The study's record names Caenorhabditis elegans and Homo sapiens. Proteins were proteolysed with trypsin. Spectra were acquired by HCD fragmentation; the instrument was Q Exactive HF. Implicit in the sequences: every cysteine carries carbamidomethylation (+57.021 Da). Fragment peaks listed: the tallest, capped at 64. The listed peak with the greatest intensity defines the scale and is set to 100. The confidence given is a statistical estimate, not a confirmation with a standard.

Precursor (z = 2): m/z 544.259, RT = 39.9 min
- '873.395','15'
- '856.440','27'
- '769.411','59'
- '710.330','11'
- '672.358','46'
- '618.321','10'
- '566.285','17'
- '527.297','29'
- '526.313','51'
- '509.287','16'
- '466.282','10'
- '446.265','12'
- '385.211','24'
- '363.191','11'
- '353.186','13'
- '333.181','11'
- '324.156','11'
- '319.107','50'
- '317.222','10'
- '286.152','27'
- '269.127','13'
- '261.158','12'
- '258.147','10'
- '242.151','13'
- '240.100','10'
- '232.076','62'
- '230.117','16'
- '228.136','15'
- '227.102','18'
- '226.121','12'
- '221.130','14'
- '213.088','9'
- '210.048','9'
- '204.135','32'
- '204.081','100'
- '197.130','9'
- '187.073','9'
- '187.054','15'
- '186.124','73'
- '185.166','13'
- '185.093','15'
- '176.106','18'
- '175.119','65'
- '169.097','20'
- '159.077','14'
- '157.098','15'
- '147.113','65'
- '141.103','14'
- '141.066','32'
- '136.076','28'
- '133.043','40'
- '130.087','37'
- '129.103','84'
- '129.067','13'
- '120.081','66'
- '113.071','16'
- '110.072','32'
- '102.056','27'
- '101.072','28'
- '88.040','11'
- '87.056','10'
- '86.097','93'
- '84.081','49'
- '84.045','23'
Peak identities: y1 +K (147.113), y2 +G (204.135), y3 +E (333.181), y4 +L (446.265), y6 +PE (672.358), y7 +P (769.411), y7^2 (385.211), y8 +S (856.440), b2 +CA (232.076), b3 +S (319.107), y1-H2O (129.103), y1-NH3 (130.087), y2-H2O (186.124), a1 (133.043), a2 (204.081), PPE internal (324.156), PPELE internal (566.285), immonium E-H2O (84.045), immonium K-NH3 (84.081), immonium L/I (86.097), immonium E (102.056)
Sequence: CASPPELEGK
ID confidence: 0.99
Chemical formula: C45H74N12O17S | Explained intensity: 54% | Backbone bonds with an ion: 7 of 9 | Protein: LRRCT domain-containing protein (lron-8, Q9N5D7) | Location: 262-271 | Species: Caenorhabditis elegans | Order taken from the database: C1-A2, P5-E6